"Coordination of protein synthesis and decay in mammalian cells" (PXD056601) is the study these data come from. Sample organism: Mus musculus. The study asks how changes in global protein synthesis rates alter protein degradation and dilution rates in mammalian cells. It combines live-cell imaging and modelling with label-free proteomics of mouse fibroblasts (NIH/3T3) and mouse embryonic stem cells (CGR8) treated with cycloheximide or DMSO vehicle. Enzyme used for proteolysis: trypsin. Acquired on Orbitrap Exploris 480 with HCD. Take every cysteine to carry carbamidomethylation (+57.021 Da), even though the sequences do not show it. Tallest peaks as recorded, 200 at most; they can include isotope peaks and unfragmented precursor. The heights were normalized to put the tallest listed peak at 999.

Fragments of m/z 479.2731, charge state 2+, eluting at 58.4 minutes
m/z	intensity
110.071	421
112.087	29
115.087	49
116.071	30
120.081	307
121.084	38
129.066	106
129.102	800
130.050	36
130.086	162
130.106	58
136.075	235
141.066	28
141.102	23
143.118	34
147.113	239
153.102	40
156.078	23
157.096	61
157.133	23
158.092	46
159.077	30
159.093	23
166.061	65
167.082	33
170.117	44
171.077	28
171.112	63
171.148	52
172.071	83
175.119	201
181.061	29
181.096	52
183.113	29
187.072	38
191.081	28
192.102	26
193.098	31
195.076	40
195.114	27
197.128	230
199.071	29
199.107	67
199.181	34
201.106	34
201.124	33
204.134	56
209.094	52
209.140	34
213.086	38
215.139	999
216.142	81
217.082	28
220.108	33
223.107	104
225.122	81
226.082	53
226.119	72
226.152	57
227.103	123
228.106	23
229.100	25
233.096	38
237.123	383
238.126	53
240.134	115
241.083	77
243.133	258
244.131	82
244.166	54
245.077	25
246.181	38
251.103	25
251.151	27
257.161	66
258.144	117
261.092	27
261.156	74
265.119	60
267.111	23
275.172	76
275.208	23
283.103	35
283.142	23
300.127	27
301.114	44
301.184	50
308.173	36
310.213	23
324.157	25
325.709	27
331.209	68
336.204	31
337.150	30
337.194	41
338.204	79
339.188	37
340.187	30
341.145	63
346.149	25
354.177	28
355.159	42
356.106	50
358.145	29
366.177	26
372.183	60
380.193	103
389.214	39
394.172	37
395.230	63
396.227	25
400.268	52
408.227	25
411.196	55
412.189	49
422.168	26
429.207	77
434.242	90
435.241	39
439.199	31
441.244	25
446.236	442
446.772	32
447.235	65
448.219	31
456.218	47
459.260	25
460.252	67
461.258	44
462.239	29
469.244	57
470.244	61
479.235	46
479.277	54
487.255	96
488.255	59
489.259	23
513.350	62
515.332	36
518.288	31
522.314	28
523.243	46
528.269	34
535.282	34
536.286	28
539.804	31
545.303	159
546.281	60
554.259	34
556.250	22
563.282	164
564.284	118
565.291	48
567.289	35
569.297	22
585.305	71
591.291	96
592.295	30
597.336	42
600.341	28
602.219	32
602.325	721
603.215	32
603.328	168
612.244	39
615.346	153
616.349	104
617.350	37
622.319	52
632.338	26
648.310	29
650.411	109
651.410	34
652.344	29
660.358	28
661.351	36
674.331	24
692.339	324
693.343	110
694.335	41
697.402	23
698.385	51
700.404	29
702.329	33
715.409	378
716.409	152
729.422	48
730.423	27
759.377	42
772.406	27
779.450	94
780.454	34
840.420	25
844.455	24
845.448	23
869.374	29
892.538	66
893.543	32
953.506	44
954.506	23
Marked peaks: 215.14 -> a2, 129.10 -> y1-H2O, 602.33 -> y6, 446.24 -> y4, 715.41 -> y7, 243.13 -> b2, 147.11 -> y1, 603.33 -> y6 M+1, 130.09 -> y1-NH3, 545.30 -> y5, 716.41 -> y7 M+1, 258.14 -> y2-NH3, 225.12 -> b2-H2O, 216.14 -> a2 M+1, 338.20 -> b3-H2O, 429.21 -> y4-NH3, 275.17 -> y2, 257.16 -> y2-H2O, 447.24 -> y4 M+1, 395.23 -> b4-H2O, 130.11 -> y1-H2O M+1, 698.39 -> y7-NH3, 389.21 -> y3, 300.13 -> GNQ internal
Peptide call: EIIGVGNQK
Certainty: 99%
Elemental formula: C41H72N12O14 | Calculated monoisotopic mass: 956.5291 Da | Mass error: +2.7 ppm | Explained intensity: 36% | Bond coverage: 7 of 8 | Protein match: HEAT repeat-containing protein 1 (Heatr1, G3X9B1) | Protein's organism: Mus musculus | Measured neutral mass: 956.532 Da
Probable co-eluting peptide: LENGELEHIRPK, 3+, precursor 478.93. Ions: 244.17 -> y2, 400.27 -> y3, 513.35 -> y4, 650.41 -> y5, 779.45 -> y6, 892.54 -> y7